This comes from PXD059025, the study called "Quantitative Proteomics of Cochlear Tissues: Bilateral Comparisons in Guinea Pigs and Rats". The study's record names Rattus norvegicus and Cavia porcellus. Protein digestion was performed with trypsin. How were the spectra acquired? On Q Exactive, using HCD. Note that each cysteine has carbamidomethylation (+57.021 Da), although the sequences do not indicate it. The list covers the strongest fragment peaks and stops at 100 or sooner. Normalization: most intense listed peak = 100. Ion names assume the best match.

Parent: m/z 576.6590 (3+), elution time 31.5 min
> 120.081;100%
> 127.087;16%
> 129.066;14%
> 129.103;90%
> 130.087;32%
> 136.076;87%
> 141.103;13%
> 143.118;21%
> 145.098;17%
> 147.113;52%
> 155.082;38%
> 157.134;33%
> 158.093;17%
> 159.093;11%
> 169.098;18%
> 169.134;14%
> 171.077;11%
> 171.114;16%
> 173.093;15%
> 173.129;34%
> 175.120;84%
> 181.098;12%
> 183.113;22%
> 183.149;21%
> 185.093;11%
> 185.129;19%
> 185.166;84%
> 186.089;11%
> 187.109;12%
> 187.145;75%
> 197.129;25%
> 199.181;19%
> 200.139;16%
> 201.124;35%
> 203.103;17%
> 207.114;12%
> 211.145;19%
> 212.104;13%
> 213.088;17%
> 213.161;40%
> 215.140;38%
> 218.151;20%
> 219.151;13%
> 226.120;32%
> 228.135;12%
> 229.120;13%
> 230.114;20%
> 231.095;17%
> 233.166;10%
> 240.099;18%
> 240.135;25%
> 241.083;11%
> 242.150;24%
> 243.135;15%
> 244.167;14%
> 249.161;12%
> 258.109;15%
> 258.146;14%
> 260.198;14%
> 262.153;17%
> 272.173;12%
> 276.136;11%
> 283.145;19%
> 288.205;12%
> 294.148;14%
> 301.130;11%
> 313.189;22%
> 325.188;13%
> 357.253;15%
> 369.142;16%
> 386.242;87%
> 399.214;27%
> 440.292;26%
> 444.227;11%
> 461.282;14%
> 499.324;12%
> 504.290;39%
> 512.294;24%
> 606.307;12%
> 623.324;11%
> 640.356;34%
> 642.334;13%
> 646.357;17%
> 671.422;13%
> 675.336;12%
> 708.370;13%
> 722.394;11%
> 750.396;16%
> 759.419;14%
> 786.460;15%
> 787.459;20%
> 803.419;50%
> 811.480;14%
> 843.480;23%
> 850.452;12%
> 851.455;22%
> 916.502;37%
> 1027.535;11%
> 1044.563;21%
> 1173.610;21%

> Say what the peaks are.
175.120 is y1; 262.153 is y2; 399.214 is y3; 512.294 is y4; 640.356 is y5; 803.419 is y6; 916.502 is y7; 1044.563 is y8; 1173.610 is y9; 213.161 is b2; 158.093 is y1-NH3; 623.324 is y5-NH3; 1027.535 is y8-NH3; 642.334 is y10-H2O²⁺; 185.166 is a2; 136.076 is Imm-Y

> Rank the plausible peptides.
LVLTQEQLYQLHSR (99%)

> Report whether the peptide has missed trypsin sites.
No missed cleavages.

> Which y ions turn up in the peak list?
y1, y2, y3, y4, y5, y6, y7, y8 and y9.

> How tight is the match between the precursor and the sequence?
The mass error is +10.7 ppm, as the calculated m/z is 576.6528.

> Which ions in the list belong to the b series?
b2.